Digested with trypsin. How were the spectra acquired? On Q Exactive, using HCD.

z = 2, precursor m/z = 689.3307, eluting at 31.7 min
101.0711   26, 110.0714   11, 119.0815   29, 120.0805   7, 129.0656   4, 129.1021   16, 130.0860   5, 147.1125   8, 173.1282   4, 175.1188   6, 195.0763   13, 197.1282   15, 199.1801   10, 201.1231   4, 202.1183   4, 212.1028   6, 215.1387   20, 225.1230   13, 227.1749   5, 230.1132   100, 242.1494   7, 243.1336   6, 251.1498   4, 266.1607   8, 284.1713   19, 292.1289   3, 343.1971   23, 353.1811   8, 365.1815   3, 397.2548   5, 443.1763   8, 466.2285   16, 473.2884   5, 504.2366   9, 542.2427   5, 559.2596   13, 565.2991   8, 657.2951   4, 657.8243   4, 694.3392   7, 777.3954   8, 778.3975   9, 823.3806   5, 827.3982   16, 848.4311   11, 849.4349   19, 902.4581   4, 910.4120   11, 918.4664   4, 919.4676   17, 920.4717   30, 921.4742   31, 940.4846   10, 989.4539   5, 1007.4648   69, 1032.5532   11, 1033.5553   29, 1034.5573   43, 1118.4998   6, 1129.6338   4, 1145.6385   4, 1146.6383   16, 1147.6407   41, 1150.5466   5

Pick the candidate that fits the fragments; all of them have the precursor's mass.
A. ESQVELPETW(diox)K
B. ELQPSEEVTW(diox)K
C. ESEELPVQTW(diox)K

Option B. Counting the matched b and y ions gives 3 for A, 10 for B and 4 for C.

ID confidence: 90%
Annotation: y1 (147.1125); y2 (365.1815); y3 (466.2285); y4 (565.2991); y5 (694.3392); y6 (823.3806); y7 (910.4120); y8 (1007.4648); y8^2+ (504.2366); b2 (243.1336); y1-H2O (129.1021); y1-NH3 (130.0860); y8-H2O (989.4539); y9-NH3 (1118.4998); y9-H2O^2+ (559.2596); b2-H2O (225.1230); b3-H2O (353.1811); a2 (215.1387); a3 (343.1971); int PSEE (443.1763); int PSEEV (542.2427); imm(Q) (101.0711)